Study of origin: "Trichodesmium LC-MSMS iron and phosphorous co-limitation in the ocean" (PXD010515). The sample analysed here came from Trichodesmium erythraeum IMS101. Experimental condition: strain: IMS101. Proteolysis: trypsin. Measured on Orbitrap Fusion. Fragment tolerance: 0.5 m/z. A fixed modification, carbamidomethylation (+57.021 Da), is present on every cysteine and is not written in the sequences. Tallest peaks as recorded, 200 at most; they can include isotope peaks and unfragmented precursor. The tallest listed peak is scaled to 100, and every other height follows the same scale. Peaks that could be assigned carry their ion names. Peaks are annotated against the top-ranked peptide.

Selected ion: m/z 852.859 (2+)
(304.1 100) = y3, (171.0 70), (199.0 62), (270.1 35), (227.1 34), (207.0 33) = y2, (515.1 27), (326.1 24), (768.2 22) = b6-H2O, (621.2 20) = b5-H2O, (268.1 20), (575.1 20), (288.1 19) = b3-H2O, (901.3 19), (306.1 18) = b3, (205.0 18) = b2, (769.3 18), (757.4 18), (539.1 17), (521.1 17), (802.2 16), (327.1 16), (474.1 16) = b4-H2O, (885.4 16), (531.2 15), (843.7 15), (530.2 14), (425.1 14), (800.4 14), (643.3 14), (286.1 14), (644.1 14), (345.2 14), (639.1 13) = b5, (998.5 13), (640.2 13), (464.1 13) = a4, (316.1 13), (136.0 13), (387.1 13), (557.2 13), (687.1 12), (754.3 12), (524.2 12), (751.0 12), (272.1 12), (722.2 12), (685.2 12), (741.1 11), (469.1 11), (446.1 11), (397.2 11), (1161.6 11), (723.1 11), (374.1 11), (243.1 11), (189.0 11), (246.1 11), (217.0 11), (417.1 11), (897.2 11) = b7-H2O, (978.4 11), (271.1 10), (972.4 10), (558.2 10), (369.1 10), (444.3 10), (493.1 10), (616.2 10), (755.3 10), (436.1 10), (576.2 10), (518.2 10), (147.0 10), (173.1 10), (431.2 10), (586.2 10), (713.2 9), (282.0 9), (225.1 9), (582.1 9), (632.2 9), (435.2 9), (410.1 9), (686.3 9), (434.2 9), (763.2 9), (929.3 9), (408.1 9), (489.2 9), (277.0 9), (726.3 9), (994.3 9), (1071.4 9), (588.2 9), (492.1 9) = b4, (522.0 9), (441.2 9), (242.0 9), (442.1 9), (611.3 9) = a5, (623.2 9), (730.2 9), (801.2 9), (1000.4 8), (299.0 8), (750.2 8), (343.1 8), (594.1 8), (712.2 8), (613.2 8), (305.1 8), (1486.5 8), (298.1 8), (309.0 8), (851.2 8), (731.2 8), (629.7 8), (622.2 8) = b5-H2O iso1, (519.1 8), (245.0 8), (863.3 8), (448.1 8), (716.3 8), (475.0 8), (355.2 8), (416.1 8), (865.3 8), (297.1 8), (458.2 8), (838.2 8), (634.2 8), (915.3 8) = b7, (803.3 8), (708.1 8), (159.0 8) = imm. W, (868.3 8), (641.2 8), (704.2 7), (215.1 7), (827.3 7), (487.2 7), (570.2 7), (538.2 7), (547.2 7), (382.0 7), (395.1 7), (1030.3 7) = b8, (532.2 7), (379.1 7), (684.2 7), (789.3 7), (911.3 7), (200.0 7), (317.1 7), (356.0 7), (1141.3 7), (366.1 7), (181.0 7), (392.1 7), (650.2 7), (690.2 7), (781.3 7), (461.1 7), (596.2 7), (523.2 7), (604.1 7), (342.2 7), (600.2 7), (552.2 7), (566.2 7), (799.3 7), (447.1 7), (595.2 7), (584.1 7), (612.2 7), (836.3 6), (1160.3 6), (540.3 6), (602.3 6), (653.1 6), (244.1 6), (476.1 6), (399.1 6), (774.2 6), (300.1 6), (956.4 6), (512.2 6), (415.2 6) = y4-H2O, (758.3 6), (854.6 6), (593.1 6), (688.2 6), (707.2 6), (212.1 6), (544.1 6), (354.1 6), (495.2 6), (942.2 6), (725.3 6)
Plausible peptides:
1. M[Oxidation]GTWFFEDEIEPTS, probability 90%
Modifications: oxidation on M1 | Monoisotopic mass: 1703.7025 Da | Share of listed intensity explained: 15% | Bond coverage: 8 of 13 | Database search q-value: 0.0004 | Protein: Cytochrome b6-f complex subunit PetP (Tery_1765, Q114P9) | Order taken from the database: M1-G2, F6-E7, E9-E11, T13-S14